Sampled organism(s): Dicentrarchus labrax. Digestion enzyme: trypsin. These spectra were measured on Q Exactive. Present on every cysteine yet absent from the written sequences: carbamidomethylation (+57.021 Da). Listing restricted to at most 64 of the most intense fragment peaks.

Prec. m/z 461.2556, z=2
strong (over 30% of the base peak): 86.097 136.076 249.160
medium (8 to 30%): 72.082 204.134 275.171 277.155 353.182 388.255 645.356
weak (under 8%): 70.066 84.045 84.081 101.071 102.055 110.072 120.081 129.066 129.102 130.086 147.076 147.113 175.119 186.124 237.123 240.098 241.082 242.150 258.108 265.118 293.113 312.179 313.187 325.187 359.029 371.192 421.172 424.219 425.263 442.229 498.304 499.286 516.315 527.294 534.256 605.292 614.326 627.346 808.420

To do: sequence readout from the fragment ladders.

Precursor neutral mass is 920.497 Da (m/z 461.2556, charge state 2+).

Here is the y series, read from the C-terminus and starting from water plus a proton (19.018):
y1 147.113: +128.095 = K
y2 204.134: +57.021 = G
y3 275.171: +71.037 = A
y4 388.255: +113.084 = L/I
y5 516.315: +128.060 = Q
y6 645.356: +129.041 = E
y7 808.420: +163.064 = Y
From the last y ion to the whole peptide (MH+): 113.08 = L/I

The b ions, taken from the N-terminus, build up from a proton (1.007):
b2 277.155: +276.148 = maybe L/I + Y; order not shown
b4 534.256: +257.101 = maybe A + W, or C(+57.02) + P, or E + Q; order not shown

The sequence assigned to this spectrum is LYEQLAGK, and its computed mass is 920.497 Da. The mass differences alone cannot distinguish L from I.

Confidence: 99%
Ions assigned: [(84.045, "imm E-18"), (84.081, "imm K-17"), (86.097, "imm L/I"), (101.071, "imm Q"), (102.055, "imm E"), (129.066, "AG internal"), (129.102, "y(1)-18"), (130.086, "y(1)-17"), (136.076, "imm Y"), (147.113, "y(1)"), (186.124, "y(2)-18"), (204.134, "y(2)"), (240.098, "EQ-18 internal"), (242.150, "QL internal"), (249.160, "a(2)"), (258.108, "EQ internal"), (265.118, "YE-28 internal"), (275.171, "y(3)"), (277.155, "b(2)"), (293.113, "YE internal"), (313.187, "QLA internal"), (353.182, "EQL-18 internal"), (371.192, "EQL internal"), (388.255, "y(4)"), (421.172, "YEQ internal"), (442.229, "EQLA internal"), (499.286, "y(5)-17"), (516.315, "y(5)"), (534.256, "b(4)"), (627.346, "y(6)-18"), (645.356, "y(6)"), (808.420, "y(7)")]